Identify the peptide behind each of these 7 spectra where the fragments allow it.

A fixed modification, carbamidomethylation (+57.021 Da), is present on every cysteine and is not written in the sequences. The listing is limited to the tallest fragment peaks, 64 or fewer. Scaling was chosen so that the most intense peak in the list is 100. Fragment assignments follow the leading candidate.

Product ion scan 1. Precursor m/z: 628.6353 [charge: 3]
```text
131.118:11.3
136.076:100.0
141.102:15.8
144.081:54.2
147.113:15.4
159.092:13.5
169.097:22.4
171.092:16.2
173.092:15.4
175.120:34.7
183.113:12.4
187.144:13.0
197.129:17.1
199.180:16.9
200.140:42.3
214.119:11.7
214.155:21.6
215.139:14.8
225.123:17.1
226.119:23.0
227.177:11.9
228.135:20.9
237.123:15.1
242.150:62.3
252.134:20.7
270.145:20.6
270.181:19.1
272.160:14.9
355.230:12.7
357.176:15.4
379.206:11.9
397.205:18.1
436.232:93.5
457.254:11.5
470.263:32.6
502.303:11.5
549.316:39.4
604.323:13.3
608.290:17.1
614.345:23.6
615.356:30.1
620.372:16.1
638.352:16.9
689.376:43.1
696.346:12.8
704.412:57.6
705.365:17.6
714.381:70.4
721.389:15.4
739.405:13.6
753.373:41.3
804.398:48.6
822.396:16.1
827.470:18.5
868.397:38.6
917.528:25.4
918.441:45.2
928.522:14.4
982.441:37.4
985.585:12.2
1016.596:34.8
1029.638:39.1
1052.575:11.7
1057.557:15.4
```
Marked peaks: 175.120 (y1 +R); 379.206 (y3 +GF); 436.232 (y4 +G); 549.316 (y5 +I); 696.346 (y6 +M(ox)); 753.373 (y7 +G); 868.397 (y8 +N(deam)); 982.441 (y9 +N); 242.150 (b2 +IQ); 355.230 (b3 +L); 470.263 (b4 +D); 638.352 (b6 +PA); 739.405 (b7 +T); 689.376 (y7-CH4SO); 804.398 (y8-CH4SO); 918.441 (y9-CH4SO); 225.123 (b2-NH3); 721.389 (b7-H2O); 214.155 (a2); 228.135 (internal IGG); 252.134 (internal PAT-H2O); 270.145 (internal PAT); 357.176 (internal QLD); 136.076 (immonium Y)
Suggested sequence: IQLDPATYNN(deam)GM(ox)IGGFR - 99%
Modified residues: deamidation on N10 and oxidation on M12 | Elemental formula: C82H126N22O27S

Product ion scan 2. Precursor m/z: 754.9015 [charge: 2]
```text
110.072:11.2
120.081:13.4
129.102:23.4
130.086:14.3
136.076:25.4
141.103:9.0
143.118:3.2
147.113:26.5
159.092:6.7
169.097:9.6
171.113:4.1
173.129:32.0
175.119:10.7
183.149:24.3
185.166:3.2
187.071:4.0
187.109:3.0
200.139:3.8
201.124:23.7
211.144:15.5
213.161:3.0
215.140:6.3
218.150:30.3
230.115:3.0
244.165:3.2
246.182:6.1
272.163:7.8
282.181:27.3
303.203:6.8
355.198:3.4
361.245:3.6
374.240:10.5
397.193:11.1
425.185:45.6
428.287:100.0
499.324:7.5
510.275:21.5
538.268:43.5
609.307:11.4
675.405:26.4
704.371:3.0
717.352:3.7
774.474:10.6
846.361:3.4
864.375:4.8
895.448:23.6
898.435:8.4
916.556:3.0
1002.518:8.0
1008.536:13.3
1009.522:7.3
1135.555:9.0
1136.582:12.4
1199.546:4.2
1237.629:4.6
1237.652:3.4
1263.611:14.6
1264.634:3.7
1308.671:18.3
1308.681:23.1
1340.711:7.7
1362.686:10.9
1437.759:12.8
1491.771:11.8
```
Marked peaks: 147.113 (y1 +K); 246.182 (y2 +V); 303.203 (y3 +G); 374.240 (y4 +A); 895.448 (y9); 1008.536 (y10 +L); 1136.582 (y11 +Q); 1237.629 (y12 +T); 1308.681 (y13 +A); 704.371 (y14 2+ +V); 201.124 (b2 +TV); 272.163 (b3 +A); 1135.555 (b11); 1263.611 (b13 +AG); 1362.686 (b14 +V); 129.102 (y1-H2O); 130.086 (y1-NH3); 355.198 (b4-H2O); 173.129 (a2); 244.165 (a3)
Suggested sequence: TVATQLGEALEAGVK + a sodium ion in place of a proton (+21.982 Da) (site open) - 90%

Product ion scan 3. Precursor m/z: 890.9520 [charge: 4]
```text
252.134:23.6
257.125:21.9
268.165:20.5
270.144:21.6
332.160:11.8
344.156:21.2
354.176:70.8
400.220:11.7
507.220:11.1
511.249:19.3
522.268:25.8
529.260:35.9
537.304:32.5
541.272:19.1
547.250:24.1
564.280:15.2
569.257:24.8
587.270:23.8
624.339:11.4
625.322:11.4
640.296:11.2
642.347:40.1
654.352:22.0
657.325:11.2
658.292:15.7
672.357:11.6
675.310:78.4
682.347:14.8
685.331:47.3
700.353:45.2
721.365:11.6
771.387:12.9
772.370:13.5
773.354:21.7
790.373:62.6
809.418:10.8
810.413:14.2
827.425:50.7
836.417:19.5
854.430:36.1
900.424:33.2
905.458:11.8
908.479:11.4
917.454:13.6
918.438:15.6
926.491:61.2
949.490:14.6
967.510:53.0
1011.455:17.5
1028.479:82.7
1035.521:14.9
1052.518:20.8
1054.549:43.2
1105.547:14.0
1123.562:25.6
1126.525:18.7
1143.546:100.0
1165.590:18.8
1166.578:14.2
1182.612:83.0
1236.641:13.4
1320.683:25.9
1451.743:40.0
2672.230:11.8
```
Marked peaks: 790.373 (y7); 918.438 (y8 +Q); 1143.546 (y10 +PQ); 400.220 (b4); 529.260 (b5 +E); 642.347 (b6 +L); 827.425 (b8 +GQ); 926.491 (b9 +V); 1054.549 (b10 +Q); 1182.612 (b11 +Q); 1451.743 (b14 +PTA); 354.176 (y3-H2O); 675.310 (y6-H2O); 772.370 (y7-H2O); 773.354 (y7-NH3); 900.424 (y8-H2O); 1028.479 (y9-H2O); 1126.525 (y10-NH3); 511.249 (b5-H2O); 624.339 (b6-H2O); 625.322 (b6-NH3); 682.347 (b7-NH3); 809.418 (b8-H2O); 908.479 (b9-H2O); 1165.590 (b11-NH3); 252.134 (internal PTA-H2O); 257.125 (internal QQ); 268.165 (internal APV); 270.144 (internal PTA); 332.160 (internal PAY); 344.156 (internal SQQ); 507.220 (internal YSQQ); 522.268 (internal PQQPA); 537.304 (internal PTAPVA); 547.250 (internal PAYSQ); 587.270 (internal PATTSE); 685.331 (internal PQQPAY)
Suggested sequence: LSQAELGQVQQPTAPVAPATTSELPQQPAYSQQP - 90%
Modified residues: none | Elemental formula: C155H246N42O54

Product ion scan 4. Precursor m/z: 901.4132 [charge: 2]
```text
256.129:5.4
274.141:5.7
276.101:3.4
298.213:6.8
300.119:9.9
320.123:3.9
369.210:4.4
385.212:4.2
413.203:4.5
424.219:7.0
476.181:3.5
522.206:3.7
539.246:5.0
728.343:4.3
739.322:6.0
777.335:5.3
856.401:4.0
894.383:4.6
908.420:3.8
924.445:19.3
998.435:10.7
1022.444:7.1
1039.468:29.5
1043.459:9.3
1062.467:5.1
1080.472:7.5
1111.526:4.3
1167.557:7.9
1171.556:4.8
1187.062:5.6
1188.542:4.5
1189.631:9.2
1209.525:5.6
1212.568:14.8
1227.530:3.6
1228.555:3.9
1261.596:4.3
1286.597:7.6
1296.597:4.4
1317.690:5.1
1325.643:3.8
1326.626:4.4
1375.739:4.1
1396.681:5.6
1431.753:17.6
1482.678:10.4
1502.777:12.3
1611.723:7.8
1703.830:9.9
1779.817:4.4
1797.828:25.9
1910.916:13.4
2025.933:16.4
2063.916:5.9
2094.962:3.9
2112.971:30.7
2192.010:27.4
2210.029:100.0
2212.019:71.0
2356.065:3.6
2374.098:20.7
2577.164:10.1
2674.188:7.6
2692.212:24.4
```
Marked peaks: 998.435 (y8); 1111.526 (y9 +L); 1212.568 (y10 +T); 1325.643 (y11 +L); 1396.681 (y12 +A); 276.101 (b2 +M(ox)Q); 476.181 (b4 +EA)
Suggested sequence: M(ox)QEALTLFDSICNSR selected as M+1 - 80%

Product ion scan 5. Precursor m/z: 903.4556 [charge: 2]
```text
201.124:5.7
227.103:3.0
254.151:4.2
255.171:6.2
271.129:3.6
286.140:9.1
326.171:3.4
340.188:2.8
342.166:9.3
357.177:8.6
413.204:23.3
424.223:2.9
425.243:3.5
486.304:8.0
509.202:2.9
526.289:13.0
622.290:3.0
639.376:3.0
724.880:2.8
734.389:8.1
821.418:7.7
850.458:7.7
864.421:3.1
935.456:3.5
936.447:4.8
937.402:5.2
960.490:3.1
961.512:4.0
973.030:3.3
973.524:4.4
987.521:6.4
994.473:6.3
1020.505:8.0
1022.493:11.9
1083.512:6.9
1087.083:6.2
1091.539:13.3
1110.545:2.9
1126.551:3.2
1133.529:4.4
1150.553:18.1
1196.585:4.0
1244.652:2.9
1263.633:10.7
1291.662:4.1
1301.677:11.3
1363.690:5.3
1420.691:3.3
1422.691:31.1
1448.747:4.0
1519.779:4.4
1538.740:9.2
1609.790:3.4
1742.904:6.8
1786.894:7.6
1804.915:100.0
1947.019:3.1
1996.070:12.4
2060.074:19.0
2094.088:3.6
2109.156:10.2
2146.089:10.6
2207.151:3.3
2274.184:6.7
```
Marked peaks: 486.304 (y4); 821.418 (y7 +GYD); 936.447 (y8 +D); 1083.512 (y9 +F); 1422.691 (y12 +PEL); 255.171 (b2 +(fo)-LI)
Suggested sequence: (fo)-LIEPELFDGYDPNKK - 40%

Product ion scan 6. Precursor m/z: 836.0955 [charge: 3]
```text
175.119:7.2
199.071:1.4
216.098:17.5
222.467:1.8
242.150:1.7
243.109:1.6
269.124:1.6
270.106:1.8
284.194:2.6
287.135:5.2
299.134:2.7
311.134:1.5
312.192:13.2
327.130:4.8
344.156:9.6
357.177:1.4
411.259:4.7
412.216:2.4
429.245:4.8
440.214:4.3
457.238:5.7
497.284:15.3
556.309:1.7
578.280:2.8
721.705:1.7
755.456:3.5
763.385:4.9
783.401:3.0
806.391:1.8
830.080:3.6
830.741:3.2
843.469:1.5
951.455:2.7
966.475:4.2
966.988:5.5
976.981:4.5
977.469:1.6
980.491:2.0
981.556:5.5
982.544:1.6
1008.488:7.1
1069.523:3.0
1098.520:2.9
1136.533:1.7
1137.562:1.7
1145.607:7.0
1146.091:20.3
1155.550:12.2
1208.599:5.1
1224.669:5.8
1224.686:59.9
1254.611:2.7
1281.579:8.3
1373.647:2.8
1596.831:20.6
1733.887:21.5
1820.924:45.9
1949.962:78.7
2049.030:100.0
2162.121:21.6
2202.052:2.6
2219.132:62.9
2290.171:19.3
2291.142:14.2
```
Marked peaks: 175.119 (y1 +R); 755.456 (y6); 981.556 (y8 +PE); 1224.686 (y10 +SR); 1596.831 (y13 +AWD); 1733.887 (y14 +H); 1820.924 (y15 +S); 1949.962 (y16 +E); 2049.030 (y17 +V); 2162.121 (y18 +L); 2219.132 (y19 +G); 2290.171 (y20 +A); 216.098 (b2 +TN); 287.135 (b3 +A); 344.156 (b4 +G); 457.238 (b5 +L); 556.309 (b6 +V); 1281.579 (b12); 966.475 (y16-H2O 2+); 199.071 (b2-NH3); 269.124 (b3-H2O); 270.106 (b3-NH3); 327.130 (b4-NH3); 440.214 (b5-NH3); 429.245 (a5); 830.080 (precursor-NH3 3+); 242.150 (internal AGL); 243.109 (internal NAG)
Suggested sequence: TNAGLVESHAWDSRPEAWPILR selected as M+1 - 99%
Modified residues: none | Elemental formula: C112H169N33O33

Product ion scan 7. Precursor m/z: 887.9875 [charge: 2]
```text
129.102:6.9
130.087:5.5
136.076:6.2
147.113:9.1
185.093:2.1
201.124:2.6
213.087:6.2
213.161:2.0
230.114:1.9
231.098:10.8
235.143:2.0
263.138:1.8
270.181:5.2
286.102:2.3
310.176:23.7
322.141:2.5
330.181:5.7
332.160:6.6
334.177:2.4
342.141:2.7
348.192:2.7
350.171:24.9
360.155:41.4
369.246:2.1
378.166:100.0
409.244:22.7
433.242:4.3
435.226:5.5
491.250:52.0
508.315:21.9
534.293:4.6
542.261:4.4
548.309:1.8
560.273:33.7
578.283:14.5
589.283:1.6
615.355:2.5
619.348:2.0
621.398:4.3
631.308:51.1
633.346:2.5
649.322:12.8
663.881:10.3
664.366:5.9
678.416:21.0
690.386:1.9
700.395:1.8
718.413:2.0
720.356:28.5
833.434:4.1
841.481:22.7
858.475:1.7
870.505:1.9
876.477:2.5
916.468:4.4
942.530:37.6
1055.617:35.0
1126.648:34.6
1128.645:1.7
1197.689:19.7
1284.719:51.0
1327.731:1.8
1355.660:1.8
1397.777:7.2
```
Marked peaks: 147.113 (y1 +K); 310.176 (y2 +Y); 409.244 (y3 +V); 508.315 (y4 +V); 621.398 (y5 +I); 678.416 (y6 +G); 841.481 (y7 +Y); 942.530 (y8 +T); 1055.617 (y9 +L); 1126.648 (y10 +A); 1197.689 (y11 +A); 1284.719 (y12 +S); 231.098 (b2 +(fo)-TT); 378.166 (b3 +F); 491.250 (b4 +L); 578.283 (b5 +S); 649.322 (b6 +A); 720.356 (b7 +A); 833.434 (b8 +L); 129.102 (y1-H2O); 130.087 (y1-NH3); 213.087 (b2-H2O); 360.155 (b3-H2O); 560.273 (b5-H2O); 631.308 (b6-H2O); 350.171 (a3); 201.124 (internal LS); 213.161 (internal IV); 230.114 (internal SAA); 235.143 (internal VY-CO); 263.138 (internal VY); 270.181 (internal GIV); 322.141 (internal TYG); 330.181 (internal FLS-H2O); 334.177 (internal YGI); 348.192 (internal FLS); 369.246 (internal GIVV); 433.242 (internal YGIV); 435.226 (internal LTYG); 136.076 (immonium Y)
Suggested sequence: (fo)-TTFLSAALTYGIVVYK - 90%
Modified residues: formylation on the N-terminus | Elemental formula: C85H131N17O24

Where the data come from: Derived from Sordaria macrospora. The enzyme used for digestion was trypsin. The instrument used was Q Exactive HF. Multiply charged fragments may be listed at their singly charged m/z, since the data were charge-deconvoluted.